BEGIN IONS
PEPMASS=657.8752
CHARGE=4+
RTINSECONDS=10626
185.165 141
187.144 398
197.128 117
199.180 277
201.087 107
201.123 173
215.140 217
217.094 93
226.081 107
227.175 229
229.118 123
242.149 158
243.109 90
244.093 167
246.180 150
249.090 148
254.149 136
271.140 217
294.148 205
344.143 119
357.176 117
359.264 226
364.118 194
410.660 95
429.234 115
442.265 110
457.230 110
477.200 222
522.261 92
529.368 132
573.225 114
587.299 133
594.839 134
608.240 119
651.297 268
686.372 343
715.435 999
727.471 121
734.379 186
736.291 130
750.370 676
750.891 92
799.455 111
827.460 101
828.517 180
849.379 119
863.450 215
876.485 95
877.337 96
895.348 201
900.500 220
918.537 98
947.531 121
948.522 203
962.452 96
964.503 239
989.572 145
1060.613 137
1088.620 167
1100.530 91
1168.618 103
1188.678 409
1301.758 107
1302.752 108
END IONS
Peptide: AAQIELLHALAGIAAENNLGEGILVK (prob. 0.90)
Modifications: none | Calculated mass: 2627.4647 Da | Mass error: +2.7 ppm | Intensity explained: 34% | Backbone bonds with an ion: 11 of 25 | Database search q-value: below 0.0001 | Measured neutral mass: 2627.472 Da
Labelled peaks: 715.435 [y7] | 1188.678 [b12] | 359.264 [y3] | 271.140 [b3] | 948.522 [b19-18^2] | 828.517 [y8] | 244.093 [int(GEG)] | 242.149 [int(LAG)] | 246.180 [y2] | 1060.613 [b10] | 594.839 [b12^2] | 529.368 [y5] | 947.531 [b9] | 357.176 [int(LGEG)] | 1302.752 [b13+i] | 226.081 [int(GEG-18)] | 1301.758 [b13] | 1168.618 [y11-17] | 876.485 [b8]

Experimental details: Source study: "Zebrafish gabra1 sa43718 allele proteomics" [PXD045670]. The analysed material came from Danio rerio. Sample details: material: whole brain homogenate. The digest was prepared with trypsin. Spectra were acquired on Q Exactive.